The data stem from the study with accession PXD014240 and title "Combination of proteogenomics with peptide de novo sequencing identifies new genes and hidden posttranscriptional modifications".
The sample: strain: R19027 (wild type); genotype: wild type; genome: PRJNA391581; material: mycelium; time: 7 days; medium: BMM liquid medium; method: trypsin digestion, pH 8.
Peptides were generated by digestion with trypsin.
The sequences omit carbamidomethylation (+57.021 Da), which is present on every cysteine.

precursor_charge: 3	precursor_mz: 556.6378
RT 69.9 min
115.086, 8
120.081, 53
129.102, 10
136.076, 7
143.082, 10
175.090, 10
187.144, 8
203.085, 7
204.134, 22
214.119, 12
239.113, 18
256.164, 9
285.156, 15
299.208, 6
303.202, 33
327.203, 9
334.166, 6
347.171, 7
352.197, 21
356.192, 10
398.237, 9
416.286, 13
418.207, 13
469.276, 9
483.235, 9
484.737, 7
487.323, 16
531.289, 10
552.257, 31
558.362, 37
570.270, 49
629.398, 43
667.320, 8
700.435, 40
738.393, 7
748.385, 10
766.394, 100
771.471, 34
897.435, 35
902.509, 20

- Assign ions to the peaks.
  204.134 (y2+ +GK) | 303.202 (y3+ +V) | 416.286 (y4+ +I) | 487.323 (y5+ +A) | 558.362 (y6+ +A) | 629.398 (y7+ +A) | 700.435 (y8+ +A) | 771.471 (y9+ +A) | 902.509 (y10+ +M) | 239.113 (b2+ +TH) | 352.197 (b3+ +L) | 483.235 (b4+ +M) | 570.270 (b5+ +S) | 667.320 (b6+ +P) | 334.166 (b6++) | 766.394 (b7+ +V) | 897.435 (b8+ +M) | 484.737 (b9++ +A) | 129.102 (y1-H2O+) | 552.257 (b5-H2O+) | 748.385 (b7-H2O+) | 738.393 (a7+) | 115.086 (int(AA-CO)) | 143.082 (int(AA)) | 175.090 (int(MA-CO)) | 203.085 (int(MA)) | 214.119 (int(AAA)) | 256.164 (int(AAI)) | 285.156 (int(AAAA)) | 327.203 (int(AAAI))

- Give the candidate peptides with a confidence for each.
  THLMSPVMAAAAAIVGK
P(correct): 99%

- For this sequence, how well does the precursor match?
  The error is +1.0 ppm relative to the theoretical m/z of 556.6372.

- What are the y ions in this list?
  y2, y3, y4, y5, y6, y7, y8, y9 and y10.